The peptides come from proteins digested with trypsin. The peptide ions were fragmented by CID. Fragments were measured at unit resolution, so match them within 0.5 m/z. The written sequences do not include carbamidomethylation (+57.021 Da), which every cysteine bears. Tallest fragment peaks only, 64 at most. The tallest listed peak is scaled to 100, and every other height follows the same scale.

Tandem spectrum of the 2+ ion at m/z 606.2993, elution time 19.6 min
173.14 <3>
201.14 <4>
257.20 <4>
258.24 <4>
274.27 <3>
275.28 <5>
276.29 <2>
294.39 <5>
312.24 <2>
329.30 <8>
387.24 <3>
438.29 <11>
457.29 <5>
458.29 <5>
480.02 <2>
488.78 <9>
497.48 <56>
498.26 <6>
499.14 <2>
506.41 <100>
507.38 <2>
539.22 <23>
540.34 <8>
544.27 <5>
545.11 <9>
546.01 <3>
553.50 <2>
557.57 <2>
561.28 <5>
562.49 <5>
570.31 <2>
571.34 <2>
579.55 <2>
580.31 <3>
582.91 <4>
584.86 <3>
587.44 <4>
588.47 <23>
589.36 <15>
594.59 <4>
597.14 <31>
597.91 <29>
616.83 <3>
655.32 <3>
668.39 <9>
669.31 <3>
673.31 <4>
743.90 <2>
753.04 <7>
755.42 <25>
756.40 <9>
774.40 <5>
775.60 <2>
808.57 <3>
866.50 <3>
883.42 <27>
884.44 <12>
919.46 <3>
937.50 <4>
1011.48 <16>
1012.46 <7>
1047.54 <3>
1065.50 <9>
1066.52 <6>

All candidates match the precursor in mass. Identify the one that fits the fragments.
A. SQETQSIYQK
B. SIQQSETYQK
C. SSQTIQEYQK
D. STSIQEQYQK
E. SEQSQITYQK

B fits best.

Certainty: very strong, 99%
Fragment ions: 506.41 is y8++ | 497.48 is y8-H2O++ | 597.14 is prec-H2O++ | 883.42 is y7 | 755.42 is y6 | 539.22 is y4 | 1011.48 is y8 | 884.44 is y7 13C | 438.29 is y3 | 1065.50 is b9 | 668.39 is y5 | 329.30 is b3 | 540.34 is y4 13C | 1012.46 is y8 13C | 1066.52 is b9 13C | 544.27 is b5 | 457.29 is b4 | 774.40 is b7 | 275.28 is y2 | 257.20 is y2-H2O | 673.31 is b6 | 937.50 is b8 | 201.14 is b2 | 1047.54 is b9-H2O | 655.32 is b6-H2O | 919.46 is b8-H2O | 669.31 is y5 13C | 866.50 is y7-NH3 | 173.14 is a2 | 312.24 is b3-NH3